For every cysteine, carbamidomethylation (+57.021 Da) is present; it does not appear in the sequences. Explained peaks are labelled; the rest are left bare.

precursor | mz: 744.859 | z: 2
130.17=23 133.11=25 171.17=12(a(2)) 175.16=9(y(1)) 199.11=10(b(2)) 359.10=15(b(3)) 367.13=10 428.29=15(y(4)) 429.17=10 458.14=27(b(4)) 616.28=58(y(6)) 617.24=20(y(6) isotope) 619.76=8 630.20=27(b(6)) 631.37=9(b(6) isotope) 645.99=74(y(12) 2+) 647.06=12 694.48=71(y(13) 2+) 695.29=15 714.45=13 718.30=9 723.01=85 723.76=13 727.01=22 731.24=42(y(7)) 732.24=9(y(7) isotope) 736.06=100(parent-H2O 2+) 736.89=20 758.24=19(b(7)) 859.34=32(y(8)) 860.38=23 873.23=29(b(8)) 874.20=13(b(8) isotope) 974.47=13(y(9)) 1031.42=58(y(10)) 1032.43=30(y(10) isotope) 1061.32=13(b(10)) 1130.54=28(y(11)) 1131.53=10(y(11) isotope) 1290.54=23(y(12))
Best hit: TPCVGDKDSTPGVR [99%]
Formula: C60H101N19O23S
Calculated mass: 1487.7038 Da
Explained intensity: 73%
Cleavages seen: 10 of 13
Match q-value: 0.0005
Residues the ladder does not order: S9-T10, P11-V13

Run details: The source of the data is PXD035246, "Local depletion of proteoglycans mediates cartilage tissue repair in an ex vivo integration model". This one is from Sus scrofa domesticus. Porcine articular cartilage explants were injured (cut) or left uninjured and cultured to study how damaged cartilage surfaces integrate. Newly synthesized proteins were labelled by pulsed SILAC (heavy arginine and lysine for 7 days after a light pre-culture) and the integration tissue was analysed by proteomics. Explants homogenized in Tris with inhibitors, reduced with DTT, alkylated with iodoacetamide, GuHCl resuspension, trypsin digestion, C18 SPE; nanoLC on 50 cm EASY-Spray C18, 60 min gradient, Orbitrap Fusion Lumos DDA with CID ion-trap MS2. Conditions of this sample: material: articular cartilage explant; medium: SILAC DMEM with 10% dialyzed FBS, heavy arginine and lysine. Peptides were generated by digestion with trypsin. Fragmentation by HCD; spectra measured on Orbitrap Fusion Lumos. MS2 resolution: low (0.5 m/z tolerance).